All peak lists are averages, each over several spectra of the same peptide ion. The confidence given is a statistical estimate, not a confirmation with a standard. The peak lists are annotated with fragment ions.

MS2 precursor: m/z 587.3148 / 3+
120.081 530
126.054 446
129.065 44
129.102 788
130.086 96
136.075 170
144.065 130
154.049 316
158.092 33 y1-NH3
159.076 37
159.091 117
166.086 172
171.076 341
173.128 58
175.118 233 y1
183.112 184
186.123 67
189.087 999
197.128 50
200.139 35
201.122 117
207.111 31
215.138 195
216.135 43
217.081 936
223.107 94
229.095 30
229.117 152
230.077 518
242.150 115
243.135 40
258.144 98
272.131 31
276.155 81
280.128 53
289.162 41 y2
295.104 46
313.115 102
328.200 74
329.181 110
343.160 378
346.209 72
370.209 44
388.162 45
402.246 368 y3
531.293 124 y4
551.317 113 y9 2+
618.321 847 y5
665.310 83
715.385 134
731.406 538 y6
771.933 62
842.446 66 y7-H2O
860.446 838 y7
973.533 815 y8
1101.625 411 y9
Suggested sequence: DSVRNSKIEISELNR (confident)
Calculated monoisotopic mass: 1758.9224 Da
Share of listed intensity explained: 35%
Cleavages seen: 9 of 14
From protein: Keratin, type II cytoskeletal 1 (KRT1, P04264)
Organism: Homo sapiens
Residues whose order the peaks leave open: D1-S6

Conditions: The sample material stems from Homo sapiens. Method used for fragmentation: HCD.